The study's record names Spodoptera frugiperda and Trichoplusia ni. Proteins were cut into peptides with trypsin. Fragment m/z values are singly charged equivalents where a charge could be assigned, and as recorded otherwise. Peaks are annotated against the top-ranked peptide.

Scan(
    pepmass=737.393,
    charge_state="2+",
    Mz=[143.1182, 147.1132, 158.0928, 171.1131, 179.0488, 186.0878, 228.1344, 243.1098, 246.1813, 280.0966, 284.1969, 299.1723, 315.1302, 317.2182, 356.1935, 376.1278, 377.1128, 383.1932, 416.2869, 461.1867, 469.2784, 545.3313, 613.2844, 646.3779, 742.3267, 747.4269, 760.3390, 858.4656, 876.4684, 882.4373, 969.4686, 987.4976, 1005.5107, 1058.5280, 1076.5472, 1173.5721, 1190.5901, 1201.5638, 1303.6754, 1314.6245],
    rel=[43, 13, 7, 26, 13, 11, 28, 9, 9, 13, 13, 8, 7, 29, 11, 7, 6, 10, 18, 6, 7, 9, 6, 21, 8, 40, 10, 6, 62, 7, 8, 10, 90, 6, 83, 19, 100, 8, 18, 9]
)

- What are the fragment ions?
  147.1132,y1
246.1813,y2
317.2182,y3
416.2869,y4
545.3313,y5
646.3779,y6
747.4269,y7
876.4684,y8
1005.5107,y9
1076.5472,y10
1190.5901,y11
1303.6754,y12
171.1131,b2
284.1969,b3
469.2784,b5
858.4656,y8-H2O
987.4976,y9-H2O
1058.5280,y10-H2O
1173.5721,y11-NH3
143.1182,a2
158.0928,NA-CO internal
186.0878,NA internal
228.1344,IN internal
299.1723,INA internal
315.1302,NAE internal
461.1867,EETT internal

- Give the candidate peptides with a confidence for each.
  GIINAEETTEVAVK, probability 99%

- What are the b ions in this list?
  b2, b3 and b5.